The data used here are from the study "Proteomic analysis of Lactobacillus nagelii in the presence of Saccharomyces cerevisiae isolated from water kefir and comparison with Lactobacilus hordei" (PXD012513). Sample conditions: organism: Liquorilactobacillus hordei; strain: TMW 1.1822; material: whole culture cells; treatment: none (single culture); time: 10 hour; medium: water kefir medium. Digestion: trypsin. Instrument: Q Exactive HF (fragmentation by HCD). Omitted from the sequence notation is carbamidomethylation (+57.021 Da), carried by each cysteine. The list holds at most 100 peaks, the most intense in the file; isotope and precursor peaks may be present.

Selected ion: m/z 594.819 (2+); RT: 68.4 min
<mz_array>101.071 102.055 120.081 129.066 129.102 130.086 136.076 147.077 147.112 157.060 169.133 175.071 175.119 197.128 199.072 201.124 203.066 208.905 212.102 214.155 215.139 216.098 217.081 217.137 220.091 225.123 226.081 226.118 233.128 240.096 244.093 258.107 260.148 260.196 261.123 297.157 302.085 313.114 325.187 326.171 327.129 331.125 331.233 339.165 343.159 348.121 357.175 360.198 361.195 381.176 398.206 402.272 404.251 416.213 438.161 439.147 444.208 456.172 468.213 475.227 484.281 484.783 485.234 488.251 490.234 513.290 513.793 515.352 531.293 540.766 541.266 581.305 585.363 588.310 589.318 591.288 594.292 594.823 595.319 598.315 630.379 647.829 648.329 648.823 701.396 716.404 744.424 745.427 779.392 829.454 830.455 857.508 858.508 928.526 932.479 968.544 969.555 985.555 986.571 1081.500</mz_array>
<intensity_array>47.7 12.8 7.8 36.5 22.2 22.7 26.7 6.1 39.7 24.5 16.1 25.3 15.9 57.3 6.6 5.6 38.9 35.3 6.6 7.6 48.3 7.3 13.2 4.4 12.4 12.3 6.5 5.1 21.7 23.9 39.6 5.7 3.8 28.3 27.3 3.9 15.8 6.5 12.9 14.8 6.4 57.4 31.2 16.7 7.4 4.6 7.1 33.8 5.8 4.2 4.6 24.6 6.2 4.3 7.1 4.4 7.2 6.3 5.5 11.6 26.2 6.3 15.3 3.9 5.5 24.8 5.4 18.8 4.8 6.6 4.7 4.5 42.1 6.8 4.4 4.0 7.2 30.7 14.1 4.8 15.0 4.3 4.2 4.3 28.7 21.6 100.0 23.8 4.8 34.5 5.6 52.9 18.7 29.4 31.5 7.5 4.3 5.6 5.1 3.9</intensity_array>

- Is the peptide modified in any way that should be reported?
  Nope.

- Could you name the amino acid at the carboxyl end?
  The residue is arginine (R).

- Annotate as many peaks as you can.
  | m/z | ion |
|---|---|
| 101.071 | immonium Q |
| 829.454 | b7 |
| 360.198 | b3 |
| 594.823 | parent^2+ |
| 928.526 | y8 |
| 701.396 | y6 |
| 261.123 | b2 |
| 136.076 | immonium Y |
| 513.290 | y9^2+ |
| 233.128 | a2 |
| 175.119 | y1 |
| 475.227 | y4 |
| 588.310 | y5 |
| 830.455 | b7 iso1 |
| 513.793 | y9^2+ iso1 |
| 589.318 | y5 iso1 |
| 488.251 | b4 |

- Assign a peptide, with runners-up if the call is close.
    YPVQLLDGQR (high, 90%)
Further peaks fit a co-eluting peptide: SDQINDLAALK [z=2] - y1 147.112, b2 203.066, y2 260.196, b3 331.125, y3 331.233, y4 402.272, b4 444.208, y5 515.352, y6 630.379, y7 744.424, y8 857.508